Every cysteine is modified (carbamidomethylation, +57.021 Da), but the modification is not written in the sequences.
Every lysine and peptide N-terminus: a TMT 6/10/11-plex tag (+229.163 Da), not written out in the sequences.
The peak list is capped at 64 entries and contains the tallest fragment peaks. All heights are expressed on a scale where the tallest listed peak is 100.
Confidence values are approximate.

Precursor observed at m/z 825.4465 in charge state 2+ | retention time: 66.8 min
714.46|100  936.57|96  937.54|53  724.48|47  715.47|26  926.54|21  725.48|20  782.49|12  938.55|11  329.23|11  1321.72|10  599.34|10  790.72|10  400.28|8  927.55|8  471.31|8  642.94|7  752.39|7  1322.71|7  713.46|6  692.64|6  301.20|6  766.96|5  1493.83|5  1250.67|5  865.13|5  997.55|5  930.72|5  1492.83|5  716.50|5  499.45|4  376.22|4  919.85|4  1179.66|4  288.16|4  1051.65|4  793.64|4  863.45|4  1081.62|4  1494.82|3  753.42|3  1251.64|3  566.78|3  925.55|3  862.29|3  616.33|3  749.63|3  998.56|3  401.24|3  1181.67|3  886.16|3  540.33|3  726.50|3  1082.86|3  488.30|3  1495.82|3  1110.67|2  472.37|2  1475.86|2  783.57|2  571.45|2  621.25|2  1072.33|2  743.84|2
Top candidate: VAAQDPDALAFFR
Confidence in the match: 99%
Modified residues: only the fixed ones
Chemical formula: C73[13C]4H117N18[15N]O21
Calculated monoisotopic mass: 1648.8776 Da
Intensity explained: 75%
Backbone bonds with an ion: 10 of 12
Precursor neutral mass: 1648.878 Da
Explained peaks: 714.46 b5; 936.57 y8; 937.54 y8 isotope; 724.48 y6; 715.47 b5 isotope; 926.54 b7; 725.48 y6 isotope; 329.23 b1; 1321.72 y12; 599.34 b4; 400.28 b2; 927.55 b7 isotope; 471.31 b3; 1322.71 y12 isotope; 301.20 a1; 1250.67 y11; 997.55 b8; 1179.66 y10; 1051.65 y9; 1251.64 y11 isotope; 998.56 b8 isotope; 401.24 b2 isotope; 1181.67 b10; 540.33 y4; 1110.67 b9; 472.37 b3 isotope; 1475.86 b12; 571.45 a4

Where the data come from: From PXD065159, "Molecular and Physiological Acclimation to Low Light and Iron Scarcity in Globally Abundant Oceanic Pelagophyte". Material from Pelagomonas calceolata was analysed. Sample details: strain: CCMP1756; material: cells; medium: Aquil synthetic seawater; mixed conditions: iron replete, deplete and resupply at high and low light, day and night, plus pooled reference; fraction: 10. The digestion used trypsin. The peptide ions were fragmented by CID; the mass spectrometer was LTQ Orbitrap Velos. The fragment scans are low resolution (about ±0.5 m/z).